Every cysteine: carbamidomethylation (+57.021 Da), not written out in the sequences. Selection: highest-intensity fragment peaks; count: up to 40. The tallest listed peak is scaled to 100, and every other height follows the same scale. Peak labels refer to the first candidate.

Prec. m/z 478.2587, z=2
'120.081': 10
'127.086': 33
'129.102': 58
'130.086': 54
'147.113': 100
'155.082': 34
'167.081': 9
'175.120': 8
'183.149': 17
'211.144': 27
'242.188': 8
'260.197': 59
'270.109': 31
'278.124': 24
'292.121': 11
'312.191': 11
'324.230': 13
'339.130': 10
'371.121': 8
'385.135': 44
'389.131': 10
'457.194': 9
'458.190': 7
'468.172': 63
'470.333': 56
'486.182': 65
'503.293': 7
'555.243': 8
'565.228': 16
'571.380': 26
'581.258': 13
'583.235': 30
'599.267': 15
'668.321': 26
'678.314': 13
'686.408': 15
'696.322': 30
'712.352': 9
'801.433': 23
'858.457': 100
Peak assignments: 127.086: a2; 129.102: y1-H2O; 130.086: y1-NH3; 147.113: y1; 155.082: b2; 183.149: internal PI-CO; 211.144: internal PI; 242.188: y2-H2O; 260.197: y2; 270.109: b3; 312.191: internal TPI; 324.230: internal PII; 385.135: b4; 389.131: internal GDDT; 458.190: a5; 468.172: b5-H2O; 470.333: y4; 486.182: b5; 555.243: a6; 565.228: b6-H2O; 571.380: y5; 583.235: b6; 668.321: a7; 678.314: b7-H2O; 686.408: y6; 696.322: b7; 801.433: y7; 858.457: y8
Possible peptides:
1) PGDDTPIIK, probability 99%
Modifications: none
Formula: C42H70N10O15
Monoisotopic mass: 954.5022 Da
Precursor error: +0.7 ppm
Share of listed intensity explained: 88%
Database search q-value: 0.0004
Protein match: Elongation factor Tu (tuf1, Q1LI13)
Stretches of unproven order: none

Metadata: The biological source of the sample is Cupriavidus metallidurans CH34. Proteins were proteolysed with trypsin. For these measurements the instrument was Orbitrap Exploris 480 and fragmentation was done by HCD.